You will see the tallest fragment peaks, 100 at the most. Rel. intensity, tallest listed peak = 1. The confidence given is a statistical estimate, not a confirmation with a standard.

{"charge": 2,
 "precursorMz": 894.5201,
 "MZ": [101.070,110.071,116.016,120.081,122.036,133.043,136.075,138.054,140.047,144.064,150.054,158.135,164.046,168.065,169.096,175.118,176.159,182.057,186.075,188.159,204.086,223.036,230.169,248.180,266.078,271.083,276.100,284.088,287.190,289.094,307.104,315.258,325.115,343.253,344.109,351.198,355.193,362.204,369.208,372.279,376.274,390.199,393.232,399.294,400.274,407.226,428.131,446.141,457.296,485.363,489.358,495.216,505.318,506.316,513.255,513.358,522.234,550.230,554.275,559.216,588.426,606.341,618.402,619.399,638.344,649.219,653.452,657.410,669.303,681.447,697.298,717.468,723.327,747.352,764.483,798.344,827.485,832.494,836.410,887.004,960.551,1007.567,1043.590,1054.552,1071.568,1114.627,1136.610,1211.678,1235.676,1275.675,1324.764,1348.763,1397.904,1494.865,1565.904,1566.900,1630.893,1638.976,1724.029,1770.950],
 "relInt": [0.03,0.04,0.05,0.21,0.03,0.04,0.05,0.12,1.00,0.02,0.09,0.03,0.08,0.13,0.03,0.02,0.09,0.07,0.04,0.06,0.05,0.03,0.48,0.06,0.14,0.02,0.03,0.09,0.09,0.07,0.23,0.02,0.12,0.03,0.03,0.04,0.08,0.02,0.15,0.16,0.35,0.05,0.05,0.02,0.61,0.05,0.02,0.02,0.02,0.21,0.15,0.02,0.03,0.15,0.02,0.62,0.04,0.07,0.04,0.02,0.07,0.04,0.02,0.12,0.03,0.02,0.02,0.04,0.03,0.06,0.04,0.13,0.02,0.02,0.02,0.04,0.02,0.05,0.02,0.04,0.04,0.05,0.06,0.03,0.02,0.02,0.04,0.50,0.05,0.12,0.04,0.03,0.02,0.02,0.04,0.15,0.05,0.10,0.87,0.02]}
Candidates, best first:
* (+229.16)-GLIPAM(+15.99)QDEVIK(+229.16)	99%
Modifications: a TMT 6/10/11-plex tag on the N-terminus, oxidation on M6 and a TMT 6/10/11-plex tag on K12; Chemical formula: C74[13C]8H140N16[15N]2O23S; Calculated monoisotopic mass: 1787.0269 Da; Matched intensity: 42%; Bond coverage: 10 of 11; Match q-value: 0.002; Protein match: EF-hand domain-containing protein (NEMVEDRAFT_v1g247152, A7SSK5); Location: 144-155; Measured neutral mass: 1787.026 Da; Residues whose order the peaks leave open: P4-A5
Fragment matches: [(101.070, "imm Q"), (230.169, "intact tag"), (287.190, "b1"), (372.279, "a2"), (376.274, "y1"), (400.274, "b2"), (485.363, "a3"), (489.358, "y2"), (513.358, "b3"), (559.216, "internal PAM(+15.99)QD"), (588.426, "y3"), (606.341, "y9-CH4SO^2"), (638.344, "y9^2"), (653.452, "a5"), (681.447, "b5"), (717.468, "y4"), (764.483, "b6-CH4SO"), (832.494, "y5"), (960.551, "y6"), (1007.567, "b8-CH4SO"), (1043.590, "y7-CH4SO"), (1071.568, "b8"), (1114.627, "y8-CH4SO"), (1136.610, "b9-CH4SO"), (1211.678, "y9-CH4SO"), (1235.676, "b10-CH4SO"), (1275.675, "y9"), (1324.764, "y10-CH4SO"), (1348.763, "b11-CH4SO")]

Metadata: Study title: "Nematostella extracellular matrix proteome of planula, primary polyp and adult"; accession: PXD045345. The sample under study is from Nematostella vectensis. Conditions of this sample: material: decellularized mesoglea (extracellular matrix). Digested with trypsin. Instrument of acquisition: Q Exactive.